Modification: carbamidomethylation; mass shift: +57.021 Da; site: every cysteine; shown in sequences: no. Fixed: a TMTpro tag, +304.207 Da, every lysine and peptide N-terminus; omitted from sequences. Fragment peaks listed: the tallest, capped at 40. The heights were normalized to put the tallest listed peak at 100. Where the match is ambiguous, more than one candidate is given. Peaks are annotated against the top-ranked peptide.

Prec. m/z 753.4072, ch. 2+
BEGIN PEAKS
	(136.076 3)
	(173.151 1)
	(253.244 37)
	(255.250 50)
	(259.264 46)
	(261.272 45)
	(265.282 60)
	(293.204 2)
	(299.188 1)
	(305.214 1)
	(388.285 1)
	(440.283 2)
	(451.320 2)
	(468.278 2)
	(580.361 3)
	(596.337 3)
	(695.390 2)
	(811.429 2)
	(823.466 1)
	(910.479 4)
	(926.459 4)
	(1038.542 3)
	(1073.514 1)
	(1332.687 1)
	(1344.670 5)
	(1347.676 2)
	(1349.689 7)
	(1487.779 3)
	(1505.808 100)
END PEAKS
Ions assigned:
y1+ +K	451.320
y2+ +E	580.361
y3+ +D	695.390
y5+ +SQ	910.479
y6+ +Q	1038.542
b1+ +Y	468.278
b2+ +Q	596.337
b4+ +SQ	811.429
b5+ +D	926.459
a1+	440.283
precursor+	1505.808
imm Y	136.076
whole tag	305.214
Proposed sequence: YQSQDEK
Est. probability: 0.90
Modifications: only the fixed ones; Formula: C53[13C]14H106N12[15N]4O22; Calculated monoisotopic mass: 1504.8019 Da; Neutral mass: 1504.800 Da; Residues whose order the peaks leave open: S3-Q4

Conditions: organism=Cricetulus griseus. The sample: run type: fraction series; strain: CHO-K1 GS; material: cells; extract: tryptic peptides, high pH reversed-phase fraction; fraction: fraction 2. The protease used was trypsin. Analysis was carried out on timsTOF Pro.